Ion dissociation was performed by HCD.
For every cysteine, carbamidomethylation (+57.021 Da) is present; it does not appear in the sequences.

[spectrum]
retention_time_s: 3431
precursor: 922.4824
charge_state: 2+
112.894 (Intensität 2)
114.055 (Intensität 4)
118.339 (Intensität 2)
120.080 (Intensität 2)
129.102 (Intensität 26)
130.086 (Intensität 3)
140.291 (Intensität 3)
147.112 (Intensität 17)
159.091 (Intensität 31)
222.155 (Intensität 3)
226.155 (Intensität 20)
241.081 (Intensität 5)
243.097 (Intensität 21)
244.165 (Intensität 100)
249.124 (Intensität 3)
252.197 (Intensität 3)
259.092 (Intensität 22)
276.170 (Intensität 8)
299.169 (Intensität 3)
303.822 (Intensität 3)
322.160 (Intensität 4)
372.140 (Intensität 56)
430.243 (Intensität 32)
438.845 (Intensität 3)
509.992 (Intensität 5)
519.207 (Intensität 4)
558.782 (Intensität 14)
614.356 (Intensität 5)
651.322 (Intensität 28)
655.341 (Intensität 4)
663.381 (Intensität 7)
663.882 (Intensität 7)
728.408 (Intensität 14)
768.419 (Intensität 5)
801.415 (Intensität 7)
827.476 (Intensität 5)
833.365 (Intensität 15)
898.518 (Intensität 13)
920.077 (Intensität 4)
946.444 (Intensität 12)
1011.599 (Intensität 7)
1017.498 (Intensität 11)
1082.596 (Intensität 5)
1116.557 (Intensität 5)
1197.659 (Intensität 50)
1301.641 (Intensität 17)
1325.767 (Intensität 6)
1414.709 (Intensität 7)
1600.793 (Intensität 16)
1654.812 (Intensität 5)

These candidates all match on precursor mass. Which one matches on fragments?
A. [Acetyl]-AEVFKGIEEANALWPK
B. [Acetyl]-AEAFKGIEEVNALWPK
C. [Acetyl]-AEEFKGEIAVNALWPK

Answer: C
Matched b and y ion counts: 13 for A, 15 for B and 23 for C.

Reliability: secure
Interpreted peaks: 114.055: b1 | 120.080: imm(F) | 129.102: y1-H2O | 130.086: y1-NH3 | 147.112: y1 | 159.091: imm(W) | 226.155: y2-H2O | 241.081: internal EE-H2O | 243.097: b2 | 244.165: y2 | 259.092: internal EE | 276.170: internal FK | 299.169: internal NAL | 372.140: b3 | 430.243: y3 | 519.207: b4 | 558.782: b10 2+ | 651.322: b12 2+ | 663.381: y12 2+ | 663.882: y12 2+ isotope | 728.408: y6 | 827.476: y7 | 833.365: b7 | 898.518: y8 | 946.444: b8 | 1011.599: y9 | 1017.498: b9 | 1116.557: b10 | 1197.659: y11 | 1301.641: b12 | 1325.767: y12 | 1414.709: b13 | 1600.793: b14